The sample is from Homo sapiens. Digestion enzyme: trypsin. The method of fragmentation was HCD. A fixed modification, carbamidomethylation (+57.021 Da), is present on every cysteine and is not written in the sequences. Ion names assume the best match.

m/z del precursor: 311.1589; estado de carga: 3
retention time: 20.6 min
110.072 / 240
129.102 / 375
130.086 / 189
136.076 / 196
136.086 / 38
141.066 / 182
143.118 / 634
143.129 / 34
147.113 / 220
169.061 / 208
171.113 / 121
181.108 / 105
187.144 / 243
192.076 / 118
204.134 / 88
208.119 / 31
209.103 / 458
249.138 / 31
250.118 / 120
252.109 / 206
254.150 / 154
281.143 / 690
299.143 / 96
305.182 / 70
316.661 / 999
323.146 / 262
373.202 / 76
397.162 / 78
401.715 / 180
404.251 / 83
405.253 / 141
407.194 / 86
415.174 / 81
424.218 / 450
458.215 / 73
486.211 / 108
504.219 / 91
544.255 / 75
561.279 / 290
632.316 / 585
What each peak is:
* 147.113 = y1
* 424.218 = y3
* 561.279 = y4
* 281.143 = y4++
* 632.316 = y5
* 316.661 = y5++
* 373.202 = y6++
* 249.138 = y6+++
* 401.715 = y7++
* 129.102 = y1-H2O
* 130.086 = y1-NH3
* 407.194 = y3-NH3
* 544.255 = y4-NH3
* 169.061 = b2-H2O
* 143.118 = GI-CO internal
* 171.113 = GI internal
* 181.108 = AH-CO internal
* 209.103 = AH internal
* 252.109 = HN internal
* 323.146 = AHN internal
* 415.174 = HNY internal
* 486.211 = AHNY internal
* 110.072 = imm(H)
* 136.076 = imm(Y)
First choice: EGIAHNYK [very high, 99%]
Formula: C41H62N12O13; Error: -1.1 ppm; Explained intensity: 81%; Cleavages seen: 6 of 7